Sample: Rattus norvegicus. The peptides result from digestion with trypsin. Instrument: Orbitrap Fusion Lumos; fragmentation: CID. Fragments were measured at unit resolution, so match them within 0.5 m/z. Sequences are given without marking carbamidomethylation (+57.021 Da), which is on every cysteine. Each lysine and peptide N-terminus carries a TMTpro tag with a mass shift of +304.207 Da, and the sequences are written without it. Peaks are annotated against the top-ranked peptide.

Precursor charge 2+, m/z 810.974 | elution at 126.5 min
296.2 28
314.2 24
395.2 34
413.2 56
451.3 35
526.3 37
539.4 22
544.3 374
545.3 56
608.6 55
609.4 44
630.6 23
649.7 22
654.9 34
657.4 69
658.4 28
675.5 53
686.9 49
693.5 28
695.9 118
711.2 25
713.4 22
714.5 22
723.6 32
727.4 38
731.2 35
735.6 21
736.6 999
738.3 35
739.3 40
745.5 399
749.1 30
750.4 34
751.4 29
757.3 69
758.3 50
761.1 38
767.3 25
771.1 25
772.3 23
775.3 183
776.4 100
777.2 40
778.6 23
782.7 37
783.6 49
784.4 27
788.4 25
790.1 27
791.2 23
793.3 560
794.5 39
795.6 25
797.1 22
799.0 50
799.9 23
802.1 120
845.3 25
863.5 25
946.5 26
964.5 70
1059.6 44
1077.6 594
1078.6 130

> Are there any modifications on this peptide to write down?
None.

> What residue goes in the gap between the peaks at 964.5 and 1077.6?
gap=113.1; residue=leucine or isoleucine (L/I); residue mass=113.1

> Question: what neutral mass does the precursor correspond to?
In daltons, 1619.933, from (m/z − 1.00728) × 2.

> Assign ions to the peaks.
1077.6 -> b8 | 544.3 -> y5 | 1078.6 -> b8 isotope | 802.1 -> precursor-18^2 | 964.5 -> b7 | 545.3 -> y5 isotope | 675.5 -> b4 | 526.3 -> y5-18 | 863.5 -> b6 | 314.2 -> y3-18

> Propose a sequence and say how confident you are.
LSGLTSTLPDTVL 99%

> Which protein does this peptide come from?
Protein NDRG4 (Ndrg4, Q9Z2L9), residues 154 to 166.

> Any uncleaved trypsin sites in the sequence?
No missed cleavages.

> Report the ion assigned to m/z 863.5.
The m/z 863.5 peak is b6, meaning the first 6 residues (LSGLTS), charge 1+.